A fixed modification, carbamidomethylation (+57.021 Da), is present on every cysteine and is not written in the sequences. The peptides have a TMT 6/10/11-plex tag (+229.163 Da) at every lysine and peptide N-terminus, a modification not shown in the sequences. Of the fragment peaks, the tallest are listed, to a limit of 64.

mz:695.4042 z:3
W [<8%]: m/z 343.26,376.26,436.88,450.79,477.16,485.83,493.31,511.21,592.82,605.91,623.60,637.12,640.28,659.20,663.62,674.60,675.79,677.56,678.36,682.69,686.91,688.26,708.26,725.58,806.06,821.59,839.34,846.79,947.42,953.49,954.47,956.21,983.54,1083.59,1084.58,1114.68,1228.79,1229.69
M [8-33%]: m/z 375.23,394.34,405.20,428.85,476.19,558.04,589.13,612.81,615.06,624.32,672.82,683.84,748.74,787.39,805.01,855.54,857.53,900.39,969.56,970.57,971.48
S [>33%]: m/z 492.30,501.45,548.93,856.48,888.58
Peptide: IPAEM[Oxidation]ITLNPAVLTSLR [very strong]
Modifications: oxidation on M5 | Formula: C90[13C]4H163N22[15N]O27S | Mass error: -0.3 ppm | Explained intensity: 53% | Backbone bonds with an ion: 10 of 16 | From protein: U3 small nucleolar RNA-associated protein 7 (PAPYR_2319, A0ABQ8USG7) | Position in protein: 438-454 | Organism: Paratrimastix pyriformis | Measured neutral mass: 2083.191 Da
What each peak is: 548.93 is b8-H2O++, 501.45 is b7++, 856.48 is y8+, 970.57 is y9+, 748.74 is b12++, 857.53 is y8+ isotope, 476.19 is y4+, 558.04 is b8++, 805.01 is b13++, 971.48 is y9+ isotope, 428.85 is y8++, 615.06 is b9++, 855.54 is b14++, 787.39 is b5+ or y14++, 375.23 is y3+, 394.34 is b5++, 900.39 is b6+, 1114.68 is b8+, 592.82 is y11++, 1228.79 is b9+, 953.49 is y9-NH3+, 983.54 is b7-H2O+, 485.83 is y9++, 343.26 is b1+, 477.16 is y4+ isotope, 1229.69 is b9+ isotope, 511.21 is b3+, 954.47 is y9-NH3+ isotope, 1083.59 is y10+

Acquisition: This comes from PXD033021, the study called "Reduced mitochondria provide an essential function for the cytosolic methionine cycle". Source species: Paratrimastix pyriformis. Sample details: material: cells; tmt channels: differential centrifugation subcellular fractions (LOPIT). The protease here was trypsin. Data were collected with CID fragmentation on Orbitrap Fusion. MS2 resolution: low (0.5 m/z tolerance).